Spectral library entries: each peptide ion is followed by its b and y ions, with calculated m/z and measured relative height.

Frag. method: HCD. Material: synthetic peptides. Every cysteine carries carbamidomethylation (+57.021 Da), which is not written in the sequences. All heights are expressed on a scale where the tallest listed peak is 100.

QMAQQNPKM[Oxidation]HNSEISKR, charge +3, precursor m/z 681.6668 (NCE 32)
175.12 37 y1
260.11 27 b2
331.14 27 b3
485.76 26 y8²⁺
503.33 18 y4
671.85 76 y11²⁺
719.40 46 y6
728.87 39 y12²⁺
792.90 37 y13²⁺
833.45 28 y7
892.45 100 y15²⁺
926.45 13 b8
970.51 18 y8

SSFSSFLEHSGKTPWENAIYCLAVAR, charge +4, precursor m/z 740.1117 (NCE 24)
175.07 30 b2
175.12 6 y1
246.16 9 y2
265.18 2 y5²⁺
322.14 4 b3
345.19 4 y6²⁺
345.22 15 y3
409.17 4 b4
416.26 40 y4
426.72 29 y7²⁺
483.27 8 y8²⁺
496.20 1 b5
518.78 1 y9²⁺
529.35 31 y5
575.81 1 y10²⁺
603.28 1 b16³⁺
640.33 1 y11²⁺
641.30 11 b17³⁺
643.27 1 b6
647.81 1 b12²⁺
664.97 26 b18³⁺
689.38 53 y6
691.68 1 y18³⁺
698.33 1 b13²⁺
702.67 3 b19³⁺
757.02 3 b20³⁺
772.39 2 y20³⁺
781.89 2 y13²⁺
810.37 2 b21³⁺
821.41 3 y21³⁺
832.42 1 y14²⁺
839.90 2 b15²⁺
850.43 13 y22³⁺
852.44 100 y7
871.74 1 b23³⁺
879.44 37 y23³⁺
904.42 7 b16²⁺
924.97 1 y16²⁺
928.46 46 y24³⁺
957.47 5 y25³⁺
961.44 10 b17²⁺
965.52 18 y8
968.49 2 y17²⁺
996.96 54 b18²⁺
1022.46 1 b9
1037.02 3 y18²⁺
1053.50 28 b19²⁺
1109.49 1 b10
1135.03 7 b20²⁺
1150.60 2 y10
1166.51 1 b11
1215.05 5 b21²⁺
1279.65 1 y11
1395.65 1 b13

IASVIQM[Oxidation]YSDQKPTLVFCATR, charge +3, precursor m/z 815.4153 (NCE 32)
175.12 15 y1
185.13 21 b2
272.16 15 b3
347.20 3 y3
371.23 12 b4
532.78 5 y9²⁺
654.30 21 y5
660.86 3 y11²⁺
753.37 17 y6
843.42 7 y14²⁺
866.46 9 y7
916.94 4 y15²⁺
967.50 7 y8
980.97 3 y16²⁺
1037.51 9 y17²⁺
1064.56 100 y9
1130.56 5 y19²⁺
1192.65 11 y10
1320.71 11 y11
1435.74 7 y12
1522.77 7 y13
1685.83 6 y14

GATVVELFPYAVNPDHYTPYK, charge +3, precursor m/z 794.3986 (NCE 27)
147.11 8 y1
230.11 27 b3
329.18 30 b4
407.23 29 y3
428.25 9 b5
557.29 11 b6
670.38 7 b7
734.35 5 y12²⁺
782.88 100 y13²⁺
808.40 7 y6
856.41 62 y14²⁺
912.95 15 y15²⁺
977.47 40 y16²⁺
1020.48 14 y8
1027.01 46 y17²⁺
1134.52 15 y9
1233.59 6 y10
1564.74 19 y13

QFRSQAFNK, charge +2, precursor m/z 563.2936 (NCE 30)
147.11 57 y1
261.16 70 y2
324.17 3 b5²⁺
359.69 14 b6²⁺
408.22 20 y3
432.24 11 b3
433.22 3 b7²⁺
479.26 12 y4
490.24 11 b8²⁺
499.26 3 y8²⁺
519.27 4 b4
647.33 25 b5
694.35 8 y6
718.36 73 b6
850.45 10 y7
865.43 100 b7
979.47 61 b8

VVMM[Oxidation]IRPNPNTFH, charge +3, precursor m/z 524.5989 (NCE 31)
156.08 66 y1
199.14 27 b2
303.15 14 y2
308.15 3 y5²⁺
330.18 2 b3
373.71 1 b6²⁺
404.19 4 y3
413.70 1 y7²⁺
477.22 1 b4
491.75 6 y8²⁺
518.24 2 y4
548.29 19 y9²⁺
590.30 3 b5
615.29 7 y5
621.81 27 y10²⁺
635.33 1 b11²⁺
687.33 100 y11²⁺
729.33 1 y6
736.86 24 y12²⁺
746.41 1 b6
826.38 6 y7
957.50 1 b8
982.49 1 y8
1095.57 1 y9

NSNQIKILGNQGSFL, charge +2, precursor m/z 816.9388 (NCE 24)
132.10 3 y1
202.08 19 b2
279.17 92 y2
316.13 9 b3
366.20 10 y3
423.22 18 y4
444.18 56 b4
541.80 5 b10²⁺
551.28 27 y5
557.27 60 b5
605.83 23 b11²⁺
634.34 31 b12²⁺
665.33 14 y6
677.86 43 b13²⁺
685.36 16 b6
716.40 5 y13²⁺
722.35 58 y7
751.39 25 b14²⁺
759.92 4 y14²⁺
798.45 64 b7
835.43 29 y8
911.53 100 b8
948.51 12 y9
968.55 15 b9
1076.61 41 y10
1082.60 20 b10
1189.69 16 y11
1210.65 22 b11
1267.68 12 b12
1317.75 8 y12
1354.71 27 b13
1431.80 3 y13

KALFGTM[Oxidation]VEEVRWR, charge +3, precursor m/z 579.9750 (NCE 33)
175.12 32 y1
200.14 27 b2
308.69 20 y4²⁺
313.22 13 b3
361.20 6 y2
373.21 4 y5²⁺
460.29 7 b4
487.26 4 y7²⁺
517.30 3 y3
517.31 3 b5
611.31 6 y9²⁺
611.31 6 b11²⁺
616.37 5 y4
618.36 2 b6
639.82 55 y10²⁺
713.35 78 y11²⁺
745.41 3 y5
765.40 5 b7
769.89 94 y12²⁺
782.40 3 b13²⁺
805.41 100 y13²⁺
874.45 3 y6
973.52 3 y7